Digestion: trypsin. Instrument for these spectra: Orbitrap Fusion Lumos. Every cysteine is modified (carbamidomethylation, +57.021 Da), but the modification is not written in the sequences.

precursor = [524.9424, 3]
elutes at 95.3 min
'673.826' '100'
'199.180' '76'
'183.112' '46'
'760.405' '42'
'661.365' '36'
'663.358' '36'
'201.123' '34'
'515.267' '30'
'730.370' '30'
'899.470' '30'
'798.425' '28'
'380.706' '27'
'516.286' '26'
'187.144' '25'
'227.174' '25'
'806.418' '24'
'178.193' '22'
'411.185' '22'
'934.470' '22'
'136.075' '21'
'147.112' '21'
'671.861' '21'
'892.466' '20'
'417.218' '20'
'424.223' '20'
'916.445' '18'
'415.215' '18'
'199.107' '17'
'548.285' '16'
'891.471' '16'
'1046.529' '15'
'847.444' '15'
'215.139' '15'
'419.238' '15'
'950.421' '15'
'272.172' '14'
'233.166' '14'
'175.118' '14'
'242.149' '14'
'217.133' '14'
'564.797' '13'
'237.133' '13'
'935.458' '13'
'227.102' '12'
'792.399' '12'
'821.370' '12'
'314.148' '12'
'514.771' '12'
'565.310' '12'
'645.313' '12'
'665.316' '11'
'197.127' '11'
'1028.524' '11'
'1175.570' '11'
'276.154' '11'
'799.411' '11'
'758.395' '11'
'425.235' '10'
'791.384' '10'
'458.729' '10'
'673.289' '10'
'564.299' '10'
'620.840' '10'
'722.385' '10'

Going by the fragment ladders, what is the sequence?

The neutral mass calculated from the precursor m/z 524.9424 and charge 3+ is 1571.805 Da.

Starting from water plus a proton (19.018), the y series reads from the C-terminus:
y1 175.118: +156.100 = R
y2 272.172: +97.054 = P
y3 419.238: +147.066 = F
y4 548.285: +129.047 = E
y5 661.365: +113.080 = L/I
y6 798.425: +137.060 = H
y7 899.470: +101.045 = T
y8 1046.529: +147.059 = F
y9 1175.570: +129.041 = E
Subtracting the last y ion from MH+: 397.24 = residues left unassigned

Together the steps give (397.24 Da)EFTHLEFPR, with each open stretch written as its mass. Each L may be isoleucine.

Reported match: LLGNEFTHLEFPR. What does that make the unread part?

The gap of 397.24 is LLGN, calculated 397.233.
Whole peptide: calculated 1571.810 Da, measured 1571.805.

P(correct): 0.99
Marked peaks:
y1	175.12
a2	199.18
b2	227.17
y2	272.17
y3	419.24
y8-H2O^2	514.77
y8-NH3^2	515.27
y4	548.29
y10^2	645.31
y5	661.37
y11-NH3^2	665.32
y11^2	673.83
y12^2	730.37
y6	798.43
y7	899.47
y8-H2O	1028.52
y8	1046.53
y9	1175.57